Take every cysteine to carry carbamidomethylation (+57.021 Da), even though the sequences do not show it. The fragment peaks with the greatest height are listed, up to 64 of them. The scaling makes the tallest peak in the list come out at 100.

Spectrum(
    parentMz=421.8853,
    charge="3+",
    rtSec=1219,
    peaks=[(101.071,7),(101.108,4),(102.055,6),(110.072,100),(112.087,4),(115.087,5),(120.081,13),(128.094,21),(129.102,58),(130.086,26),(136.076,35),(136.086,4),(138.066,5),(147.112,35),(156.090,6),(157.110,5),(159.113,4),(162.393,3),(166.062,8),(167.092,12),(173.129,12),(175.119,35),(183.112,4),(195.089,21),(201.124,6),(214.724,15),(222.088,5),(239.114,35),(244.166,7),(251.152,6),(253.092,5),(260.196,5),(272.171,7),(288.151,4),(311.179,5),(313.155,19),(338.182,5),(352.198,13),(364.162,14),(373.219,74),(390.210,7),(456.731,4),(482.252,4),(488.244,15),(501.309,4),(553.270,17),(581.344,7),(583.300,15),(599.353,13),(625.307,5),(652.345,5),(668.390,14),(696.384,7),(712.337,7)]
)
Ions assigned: 175.119 = y1 +R | 373.219 = y3 +PT | 488.244 = y4 +D | 625.307 = y5 +H | 313.155 = y5^2+ | 712.337 = y6 +S | 456.731 = y8^2+ +SL | 239.114 = b2 +TH | 352.198 = b3 +L | 157.110 = y1-18 | 338.182 = HLS internal | 110.072 = immonium H | 112.087 = immonium R-17
Proposed sequence: THLSLSHDPTR - 0.99
Modified residues: none
Molecular formula: C53H86N18O18
Precursor mass error: -2.1 ppm
Bonds covered: 7 of 10
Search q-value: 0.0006
Protein: C-1-tetrahydrofolate synthase, cytoplasmic (DPMN_089028, A0A9D4KVM2)
Location: 788-798
Organism: Dreissena polymorpha
Precursor neutral mass: 1262.634 Da

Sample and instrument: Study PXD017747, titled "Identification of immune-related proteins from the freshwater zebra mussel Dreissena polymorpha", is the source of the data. Organism: Dreissena polymorpha. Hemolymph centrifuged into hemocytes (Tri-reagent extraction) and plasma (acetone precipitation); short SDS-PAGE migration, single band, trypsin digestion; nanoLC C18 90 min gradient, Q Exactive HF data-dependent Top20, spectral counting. Digestion was done with trypsin. Instrument: Q Exactive HF.